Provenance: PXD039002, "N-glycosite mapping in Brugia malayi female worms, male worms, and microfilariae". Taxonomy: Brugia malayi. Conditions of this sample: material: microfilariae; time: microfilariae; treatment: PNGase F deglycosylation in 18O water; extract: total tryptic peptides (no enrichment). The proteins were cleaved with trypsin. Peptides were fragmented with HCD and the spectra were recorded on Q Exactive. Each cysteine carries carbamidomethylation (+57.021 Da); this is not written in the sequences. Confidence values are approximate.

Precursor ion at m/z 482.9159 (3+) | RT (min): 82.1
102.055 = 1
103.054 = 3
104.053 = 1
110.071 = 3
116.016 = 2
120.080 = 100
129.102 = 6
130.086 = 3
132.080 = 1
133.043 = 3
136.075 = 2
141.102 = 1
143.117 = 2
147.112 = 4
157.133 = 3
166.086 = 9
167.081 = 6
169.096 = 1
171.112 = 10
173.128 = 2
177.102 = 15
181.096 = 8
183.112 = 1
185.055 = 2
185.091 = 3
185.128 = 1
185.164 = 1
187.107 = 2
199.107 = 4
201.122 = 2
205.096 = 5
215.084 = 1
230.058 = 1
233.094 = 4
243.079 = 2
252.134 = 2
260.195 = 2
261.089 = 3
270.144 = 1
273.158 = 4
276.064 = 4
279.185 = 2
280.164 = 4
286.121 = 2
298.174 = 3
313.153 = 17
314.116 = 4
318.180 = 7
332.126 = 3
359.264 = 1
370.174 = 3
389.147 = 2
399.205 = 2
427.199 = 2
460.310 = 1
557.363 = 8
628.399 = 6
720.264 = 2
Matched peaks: y5 557.363; y6 628.399; y1-H2O 129.102; y1 147.112; b3-H2O 314.116; a2 233.094; immonium C(cam) 133.043; b2 261.089; y1-NH3 130.086; b3 332.126; y2 260.195; b4-H2O 427.199; b6 720.264; b2-H2O 243.079; y5(2+) 279.185; y4 460.310; a1 102.055; y3 359.264; immonium M 104.053
Candidate: EMALCDVAPTVLK (prob. 0.99)
Modifications: only the fixed ones | Chemical formula: C62H107N15O20S2 | Monoisotopic mass: 1445.7258 Da | Precursor error: +0.0 ppm | Bond coverage: 9 of 12 | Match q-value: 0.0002